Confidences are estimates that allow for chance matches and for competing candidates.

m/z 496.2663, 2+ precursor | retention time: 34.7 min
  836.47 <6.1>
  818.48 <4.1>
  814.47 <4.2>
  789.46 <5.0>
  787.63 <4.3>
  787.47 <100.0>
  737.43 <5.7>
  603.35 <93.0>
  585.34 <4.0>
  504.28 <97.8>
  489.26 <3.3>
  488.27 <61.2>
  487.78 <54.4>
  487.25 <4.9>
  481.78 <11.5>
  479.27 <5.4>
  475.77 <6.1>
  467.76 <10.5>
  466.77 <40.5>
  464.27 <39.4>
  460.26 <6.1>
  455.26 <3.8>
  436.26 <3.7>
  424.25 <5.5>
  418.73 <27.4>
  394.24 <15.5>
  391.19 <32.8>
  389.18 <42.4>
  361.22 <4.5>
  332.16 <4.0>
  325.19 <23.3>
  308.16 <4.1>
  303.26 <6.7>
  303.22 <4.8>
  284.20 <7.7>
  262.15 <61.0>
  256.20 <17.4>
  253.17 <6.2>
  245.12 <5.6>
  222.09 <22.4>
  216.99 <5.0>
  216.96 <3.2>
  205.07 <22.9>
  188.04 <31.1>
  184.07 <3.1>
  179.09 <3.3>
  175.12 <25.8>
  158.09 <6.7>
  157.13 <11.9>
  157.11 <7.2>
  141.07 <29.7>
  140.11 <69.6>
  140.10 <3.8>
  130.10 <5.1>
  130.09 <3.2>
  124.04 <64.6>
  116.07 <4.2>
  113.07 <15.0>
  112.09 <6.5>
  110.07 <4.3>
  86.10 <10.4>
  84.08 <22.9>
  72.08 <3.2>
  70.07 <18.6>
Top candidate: GM[Oxidation]K[Propionyl]VIESR [0.90]
Formula: C41H74N12O14S; Theoretical neutral mass: 990.5168 Da; Error: +1.2 ppm; Explained intensity: 54%; Cleavages seen: 7 of 7; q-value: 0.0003; Protein: Tropomyosin alpha-1 chain (TPM1, P09493); Position in protein: 126-133; Neutral mass: 990.518 Da; Stretches of unproven order: none
Matched peaks:
  836.47 <6.1> (n/a)
  818.48 <4.1> (n/a)
  814.47 <4.2> (n/a)
  789.46 <5.0> (n/a)
  787.63 <4.3> (n/a)
  787.47 <100.0> (y6)
  737.43 <5.7> (n/a)
  603.35 <93.0> (y5)
  585.34 <4.0> (y5-H2O)
  504.28 <97.8> (y4)
  489.26 <3.3> (n/a)
  488.27 <61.2> (n/a)
  487.78 <54.4> (n/a)
  487.25 <4.9> (y4-NH3)
  481.78 <11.5> (n/a)
  479.27 <5.4> (n/a)
  475.77 <6.1> (n/a)
  467.76 <10.5> (y7^2)
  466.77 <40.5> (n/a)
  464.27 <39.4> (precursor-CH4SO^2)
  460.26 <6.1> (n/a)
  455.26 <3.8> (n/a)
  436.26 <3.7> (n/a)
  424.25 <5.5> (b4-CH4SO)
  418.73 <27.4> (n/a)
  394.24 <15.5> (y6^2)
  391.19 <32.8> (y3)
  389.18 <42.4> (b3)
  361.22 <4.5> (n/a)
  332.16 <4.0> (int M[Oxidation]K[Propionyl])
  325.19 <23.3> (b3-CH4SO)
  308.16 <4.1> (n/a)
  303.26 <6.7> (n/a)
  303.22 <4.8> (n/a)
  284.20 <7.7> (int K[Propionyl]V)
  262.15 <61.0> (y2)
  256.20 <17.4> (int K[Propionyl]V-CO)
  253.17 <6.2> (n/a)
  245.12 <5.6> (y2-NH3)
  222.09 <22.4> (n/a)
  216.99 <5.0> (n/a)
  216.96 <3.2> (n/a)
  205.07 <22.9> (b2)
  188.04 <31.1> (n/a)
  184.07 <3.1> (n/a)
  179.09 <3.3> (n/a)
  175.12 <25.8> (y1)
  158.09 <6.7> (y1-NH3)
  157.13 <11.9> (n/a)
  157.11 <7.2> (y1-H2O)
  141.07 <29.7> (b2-CH4SO)
  140.11 <69.6> (n/a)
  140.10 <3.8> (n/a)
  130.10 <5.1> (n/a)
  130.09 <3.2> (n/a)
  124.04 <64.6> (n/a)
  116.07 <4.2> (n/a)
  113.07 <15.0> (n/a)
  112.09 <6.5> (imm. R-NH3)
  110.07 <4.3> (n/a)
  86.10 <10.4> (imm. L/I)
  84.08 <22.9> (n/a)
  72.08 <3.2> (imm. V)
  70.07 <18.6> (n/a)

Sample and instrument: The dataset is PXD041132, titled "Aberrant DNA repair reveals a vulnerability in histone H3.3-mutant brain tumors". Organism: Homo sapiens. Sample details: strain: U2OS; material: cells (histone gel bands from total extract). Enzyme used for proteolysis: trypsin. Recorded with HCD fragmentation (instrument: Q Exactive HF).